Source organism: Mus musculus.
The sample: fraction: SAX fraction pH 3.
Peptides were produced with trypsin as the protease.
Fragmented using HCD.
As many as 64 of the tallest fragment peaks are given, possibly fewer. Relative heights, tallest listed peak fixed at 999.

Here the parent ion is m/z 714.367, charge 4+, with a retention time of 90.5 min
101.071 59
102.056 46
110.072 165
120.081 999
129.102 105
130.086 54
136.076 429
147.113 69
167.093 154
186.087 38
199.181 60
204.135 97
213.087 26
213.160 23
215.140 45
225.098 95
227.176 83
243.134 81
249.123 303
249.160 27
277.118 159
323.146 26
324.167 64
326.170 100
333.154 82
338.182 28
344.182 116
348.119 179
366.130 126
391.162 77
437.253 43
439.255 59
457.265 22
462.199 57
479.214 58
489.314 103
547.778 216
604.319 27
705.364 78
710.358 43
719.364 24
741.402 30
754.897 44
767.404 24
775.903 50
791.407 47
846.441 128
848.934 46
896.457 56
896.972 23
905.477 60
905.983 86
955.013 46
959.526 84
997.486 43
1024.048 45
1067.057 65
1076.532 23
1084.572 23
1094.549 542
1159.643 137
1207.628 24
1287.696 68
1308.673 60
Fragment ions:
- 147.113: y1 +K
- 204.135: y2 +G
- 846.441: y8
- 959.526: y9 +L
- 1159.643: y11 +SL
- 1287.696: y12 +Q
- 741.402: y13^2 +H(+57.02)
- 848.934: y15^2 +SQ
- 905.477: y16^2 +I
- 955.013: y17^2 +V
- 1067.057: y19^2 +SH
- 277.118: b2 +FE
- 391.162: b3 +N
- 462.199: b4 +A
- 129.102: y1-18
- 130.086: y1-17
- 896.972: y16-17^2
- 249.123: a2
- 186.087: int NA
- 199.181: int LL-28
- 213.160: int VI
- 225.098: int SH
- 227.176: int LL
- 323.146: int QH(+57.02)
- 324.167: int SHV
- 333.154: int NAF
- 338.182: int LSH
- 437.253: int LSHV
- 101.071: Q immonium
- 102.056: E immonium
- 110.072: H immonium
- 120.081: F immonium
- 905.983: y16^2 13C
Peptide matches:
  FENAFLSHVISQH(+57.02)QSLLGNIRSDGK	strong
PTMs: carbamidomethylation on H13; Chemical formula: C125H196N38O39; Matched intensity: 55%; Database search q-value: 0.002; Protein match: ATP synthase F(1) complex subunit alpha, mitochondrial (Atp5f1a, Q03265); Location: 507-531; Protein's organism: Mus musculus; Observed mass: 2853.439 Da